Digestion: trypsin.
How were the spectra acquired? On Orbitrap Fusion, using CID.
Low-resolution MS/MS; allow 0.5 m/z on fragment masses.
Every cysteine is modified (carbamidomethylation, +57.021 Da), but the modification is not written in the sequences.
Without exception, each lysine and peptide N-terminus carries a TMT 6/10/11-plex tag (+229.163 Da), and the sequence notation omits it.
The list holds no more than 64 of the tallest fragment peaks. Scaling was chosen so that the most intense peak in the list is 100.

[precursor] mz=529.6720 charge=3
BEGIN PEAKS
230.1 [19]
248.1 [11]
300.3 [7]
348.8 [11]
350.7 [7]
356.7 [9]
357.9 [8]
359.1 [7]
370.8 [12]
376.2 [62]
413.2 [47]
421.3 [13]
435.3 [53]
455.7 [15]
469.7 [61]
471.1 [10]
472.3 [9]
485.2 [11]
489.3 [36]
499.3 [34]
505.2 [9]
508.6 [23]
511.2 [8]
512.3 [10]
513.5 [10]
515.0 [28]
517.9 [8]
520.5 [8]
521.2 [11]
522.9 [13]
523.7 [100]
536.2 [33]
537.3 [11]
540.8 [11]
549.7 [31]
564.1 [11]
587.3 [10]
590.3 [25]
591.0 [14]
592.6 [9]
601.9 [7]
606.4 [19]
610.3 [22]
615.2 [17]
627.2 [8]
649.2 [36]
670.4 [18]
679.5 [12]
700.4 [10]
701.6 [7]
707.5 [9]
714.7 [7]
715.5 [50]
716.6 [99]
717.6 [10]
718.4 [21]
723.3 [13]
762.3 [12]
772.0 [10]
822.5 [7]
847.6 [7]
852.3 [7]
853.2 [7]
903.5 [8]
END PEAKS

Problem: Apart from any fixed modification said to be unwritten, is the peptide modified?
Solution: No reportable modification.

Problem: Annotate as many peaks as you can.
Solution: 350.7 -> y4-H2O++, 370.8 -> b4++, 376.2 -> y1, 435.3 -> b5++, 489.3 -> y2, 499.3 -> b6++, 523.7 -> precursor-H2O+++, 549.7 -> b7++, 590.3 -> y3, 606.4 -> b8++, 610.3 -> b3-NH3, 627.2 -> b3, 718.4 -> y4, 847.6 -> y5

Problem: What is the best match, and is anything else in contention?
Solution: RQLLEQTLK
Estimated probability: 99%

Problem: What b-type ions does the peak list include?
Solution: b3, b4, b5, b6, b7 and b8.

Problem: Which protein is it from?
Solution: Cingulin-like protein 1 (CGNL1, Q0VF96), residues 1035 to 1043.

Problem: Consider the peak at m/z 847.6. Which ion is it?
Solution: m/z 847.6, ion y5, the last 5 residues (EQTLK), charge 1+.